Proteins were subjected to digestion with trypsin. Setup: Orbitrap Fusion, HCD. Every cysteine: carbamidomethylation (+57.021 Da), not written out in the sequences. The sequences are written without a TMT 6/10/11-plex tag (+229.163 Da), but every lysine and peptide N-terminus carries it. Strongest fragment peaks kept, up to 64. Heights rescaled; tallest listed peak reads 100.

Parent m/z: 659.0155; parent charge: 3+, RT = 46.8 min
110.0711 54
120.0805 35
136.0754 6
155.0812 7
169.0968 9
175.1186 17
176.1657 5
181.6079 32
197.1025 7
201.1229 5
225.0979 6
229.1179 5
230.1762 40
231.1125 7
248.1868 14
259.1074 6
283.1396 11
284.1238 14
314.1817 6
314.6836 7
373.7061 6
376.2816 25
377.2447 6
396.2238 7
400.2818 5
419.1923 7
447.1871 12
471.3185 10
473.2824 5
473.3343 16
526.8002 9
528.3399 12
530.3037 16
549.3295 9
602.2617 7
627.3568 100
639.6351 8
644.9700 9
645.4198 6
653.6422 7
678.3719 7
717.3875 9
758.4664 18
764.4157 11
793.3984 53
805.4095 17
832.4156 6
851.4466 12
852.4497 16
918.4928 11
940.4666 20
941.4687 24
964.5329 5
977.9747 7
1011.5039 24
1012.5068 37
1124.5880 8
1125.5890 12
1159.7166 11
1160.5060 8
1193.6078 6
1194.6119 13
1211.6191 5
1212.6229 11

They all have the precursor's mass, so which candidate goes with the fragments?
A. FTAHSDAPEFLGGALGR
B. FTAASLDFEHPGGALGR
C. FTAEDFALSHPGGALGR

Choice C, FTAEDFALSHPGGALGR. Matched b and y ions: 5 for A, 9 for B and 16 for C.

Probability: 99%
Fragment assignments: imm(H) (110.0711) | imm(F) (120.0805) | int. PG (155.0812) | y1+ (175.1186) | int. SH-CO (197.1025) | int. LS (201.1229) | int. SH (225.0979) | int. PGGA (283.1396) | y7++ (314.1817) | b1+ (377.2447) | int. PGGAL (396.2238) | y5+ (473.2824) | y6+ (530.3037) | b3+ (549.3295) | y7+ (627.3568) | b4+ (678.3719) | y8+ (764.4157) | b5+ (793.3984) | y9+ (851.4466) | b6+ (940.4666) | b6+ isotope (941.4687) | y10+ (964.5329) | b7+ (1011.5039) | b8+ (1124.5880) | b9-H2O+ (1193.6078) | b9+ (1211.6191)